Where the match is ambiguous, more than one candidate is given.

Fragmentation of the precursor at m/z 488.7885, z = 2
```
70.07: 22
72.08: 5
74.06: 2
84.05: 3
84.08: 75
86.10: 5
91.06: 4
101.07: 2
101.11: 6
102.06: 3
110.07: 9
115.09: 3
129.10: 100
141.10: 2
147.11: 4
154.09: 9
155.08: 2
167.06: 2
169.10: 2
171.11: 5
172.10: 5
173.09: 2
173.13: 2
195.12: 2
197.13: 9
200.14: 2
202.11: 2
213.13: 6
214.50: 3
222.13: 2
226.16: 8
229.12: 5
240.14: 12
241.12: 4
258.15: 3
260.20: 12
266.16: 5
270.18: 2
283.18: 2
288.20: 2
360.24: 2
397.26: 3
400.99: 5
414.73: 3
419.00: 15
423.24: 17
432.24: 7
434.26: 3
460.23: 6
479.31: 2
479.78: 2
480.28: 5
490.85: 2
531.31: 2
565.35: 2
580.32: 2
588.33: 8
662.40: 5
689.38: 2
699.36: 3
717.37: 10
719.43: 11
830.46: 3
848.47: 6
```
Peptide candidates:
  KEGPPAHKL | 0.99
Theoretical neutral mass: 975.5502 Da; Intensity explained: 49%; Protein match: DNA excision repair protein ERCC-6-like 2 (ERCC6L2, Q5T890); Taxon: Homo sapiens
Peak annotations:
  70.07 imm. P
  84.05 imm. E-H2O
  84.08 imm. K-NH3
  86.10 imm. L/I
  101.11 a1
  102.06 imm. E
  110.07 imm. H
  240.14 b2-H2O
  241.12 b2-NH3
  258.15 b2
  260.20 y2
  283.18 y5++
  397.26 y3
  414.73 b8-NH3++
  423.24 b8++
  434.26 int. PAHK
  479.78 prec-H2O++
  480.28 prec-NH3++
  531.31 int. PPAHK
  565.35 y5
  580.32 b6
  662.40 y6
  689.38 a7
  699.36 b7-H2O
  717.37 b7
  719.43 y7
  830.46 y8-H2O
  848.47 y8

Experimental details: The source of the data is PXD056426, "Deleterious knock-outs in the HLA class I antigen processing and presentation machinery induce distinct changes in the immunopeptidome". The sample was prepared from Homo sapiens. No protease was added before measurement. Fragmentation by HCD; spectra measured on Q Exactive HF.